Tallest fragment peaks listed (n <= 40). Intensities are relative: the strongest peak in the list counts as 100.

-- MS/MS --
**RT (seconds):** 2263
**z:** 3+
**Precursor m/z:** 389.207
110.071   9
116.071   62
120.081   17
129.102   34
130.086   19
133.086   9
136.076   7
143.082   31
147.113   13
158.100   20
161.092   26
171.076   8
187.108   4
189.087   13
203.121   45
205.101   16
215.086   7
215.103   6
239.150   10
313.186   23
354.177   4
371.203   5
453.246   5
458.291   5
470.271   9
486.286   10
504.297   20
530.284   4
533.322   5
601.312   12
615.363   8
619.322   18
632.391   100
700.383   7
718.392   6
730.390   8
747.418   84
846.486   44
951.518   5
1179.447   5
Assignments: 147.113: y_1 +K | 533.322: y_4 +RVM | 632.391: y_5 +V | 747.418: y_6 +D | 846.486: y_7 +V | 189.087: b_2 +ST | 129.102: y_1-H2O | 130.086: y_1-NH3 | 615.363: y_5-NH3 | 730.390: y_6-NH3 | 171.076: b_2-H2O | 161.092: a_2 | 187.108: VD-CO internal | 215.103: VD internal | 371.203: DVR internal | 470.271: VDVR internal | 486.286: VRVM internal
Suggested sequence: STMVDVRVMK (99%)
Modifications: none; Molecular formula: C48H88N14O15S2; Monoisotopic mass: 1164.5995 Da; Matched intensity: 53%; Bonds covered: 6 of 9; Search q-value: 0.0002; Protein: Transcriptional regulator ATRX (ATRX, P46100); Protein positions: 1792-1801

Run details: The analysed material came from Homo sapiens. The sample: material: lung tumor tissue; clinical group: non-small cell lung carcinoma; extract: MHC class I immunoprecipitation (W6/32), eluted peptides. Data were acquired on peptides that had not been treated with a protease. The peptides were measured on orbitrap.